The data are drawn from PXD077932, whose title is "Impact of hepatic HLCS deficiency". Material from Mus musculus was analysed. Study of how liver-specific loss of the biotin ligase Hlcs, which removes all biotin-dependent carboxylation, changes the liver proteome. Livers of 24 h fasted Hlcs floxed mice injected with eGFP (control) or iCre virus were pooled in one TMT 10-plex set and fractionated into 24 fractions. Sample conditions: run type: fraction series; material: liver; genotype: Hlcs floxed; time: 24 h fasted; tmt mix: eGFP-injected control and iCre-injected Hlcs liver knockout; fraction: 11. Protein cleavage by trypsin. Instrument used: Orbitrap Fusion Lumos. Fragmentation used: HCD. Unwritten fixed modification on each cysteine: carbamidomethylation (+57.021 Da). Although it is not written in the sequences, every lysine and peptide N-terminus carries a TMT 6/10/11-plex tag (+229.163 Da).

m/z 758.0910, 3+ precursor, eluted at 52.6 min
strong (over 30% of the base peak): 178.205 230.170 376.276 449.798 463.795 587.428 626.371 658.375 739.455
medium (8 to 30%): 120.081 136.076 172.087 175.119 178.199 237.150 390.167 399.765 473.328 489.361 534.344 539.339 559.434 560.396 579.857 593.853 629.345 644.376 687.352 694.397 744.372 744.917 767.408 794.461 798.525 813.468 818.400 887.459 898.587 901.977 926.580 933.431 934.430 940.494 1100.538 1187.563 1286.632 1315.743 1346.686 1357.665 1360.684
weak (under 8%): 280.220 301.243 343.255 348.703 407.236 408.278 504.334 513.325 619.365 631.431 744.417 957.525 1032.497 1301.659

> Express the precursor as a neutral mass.
2271.251 Da, where the mass equals 3 times (m/z − 1.00728).

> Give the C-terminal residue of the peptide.
Lysine, written K.

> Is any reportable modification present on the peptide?
Yes, this peptide has dioxidation on W8.

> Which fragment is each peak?
376.276  y1
539.339  y2
626.371  y3
739.455  y4
957.525  y5
1346.686  y8
587.428  b1
798.525  b3
399.765  b3^2
926.580  b4
463.795  b4^2
593.853  b6^2
1315.743  b7
658.375  b7^2
767.408  b8^2
940.494  y5-NH3
559.434  a1
898.587  a4
390.167  int PYE
136.076  Y immonium
230.170  tag ion

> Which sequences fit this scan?
* KPNQPYEW[Dioxidation]ISYK, probability 0.90

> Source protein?
Long-chain-fatty-acid--CoA ligase 1 (Acsl1, P41216), residues 114 to 125.

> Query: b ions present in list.
b1, b3, b4, b6, b7 and b8.